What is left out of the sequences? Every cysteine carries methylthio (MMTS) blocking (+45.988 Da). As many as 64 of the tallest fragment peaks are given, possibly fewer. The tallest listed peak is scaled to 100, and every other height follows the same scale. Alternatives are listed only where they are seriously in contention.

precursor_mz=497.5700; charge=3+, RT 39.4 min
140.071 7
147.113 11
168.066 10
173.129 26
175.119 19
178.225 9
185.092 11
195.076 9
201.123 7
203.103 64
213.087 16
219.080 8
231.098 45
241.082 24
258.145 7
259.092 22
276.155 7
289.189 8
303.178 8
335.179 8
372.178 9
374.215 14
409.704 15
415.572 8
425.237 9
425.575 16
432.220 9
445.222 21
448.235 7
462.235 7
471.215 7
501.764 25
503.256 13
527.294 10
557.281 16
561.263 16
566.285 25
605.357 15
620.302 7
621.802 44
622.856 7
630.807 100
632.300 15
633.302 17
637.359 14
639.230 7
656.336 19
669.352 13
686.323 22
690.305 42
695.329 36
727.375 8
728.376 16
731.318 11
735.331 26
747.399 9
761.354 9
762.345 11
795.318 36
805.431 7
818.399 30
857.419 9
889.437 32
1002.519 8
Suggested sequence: TEEELAKEEQER, probability 99%
Formula: C60H99N17O27
Monoisotopic mass: 1489.6896 Da
Error: -1.0 ppm
Matched intensity: 58%
Bonds covered: 10 of 11
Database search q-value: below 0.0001
Protein: Nucleolar protein 14 (Nop14, Q8R3N1)
Species: Mus musculus
Peak identities: 175.119 y1 +R, 432.220 y3 +QE, 561.263 y4 +E, 690.305 y5 +E, 818.399 y6 +K, 409.704 y6 2+, 889.437 y7 +A, 445.222 y7 2+, 1002.519 y8 +L, 501.764 y8 2+, 566.285 y9 2+ +E, 630.807 y10 2+ +E, 695.329 y11 2+ +E, 231.098 b2 +TE, 557.281 y9-H2O 2+, 621.802 y10-H2O 2+, 686.323 y11-H2O 2+, 213.087 b2-H2O, 203.103 a2, 241.082 internal-EE-H2O, 258.145 internal-KE, 259.092 internal-EE, 372.178 internal-EEL
Another precursor seems to contribute: RQLEEAEEEAQR (3+), giving 303.178 y2, 374.215 y3, 503.256 y4, 527.294 b4, 632.300 y5, 656.336 b5, 727.375 b6

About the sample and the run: The sample was sourced from Mus musculus. The study asks how Fgf/Erk signalling inhibition in mouse trophoblast stem cells turns the repressor Erf into a partner of the NCoR1/2 co-repressor complex to drive differentiation. Flag-tagged Erf or Tbl1x was pulled down from nuclear extracts of PD0325901-treated cells and interactors were identified by mass spectrometry. These two runs are Tbl1x-3xFlag pull-downs after PD treatment. Recorded for this sample: strain: TSGFP trophoblast stem cell line; material: trophoblast stem cells; genotype: Tbl1x-3xFlag overexpression; treatment: PD0325901; dose: 3 µM; extract: anti-FLAG co-immunoprecipitation of nuclear extract, on-bead digest; method: Orbitrap Fusion Lumos. The protease here was trypsin. Fragmentation used: HCD.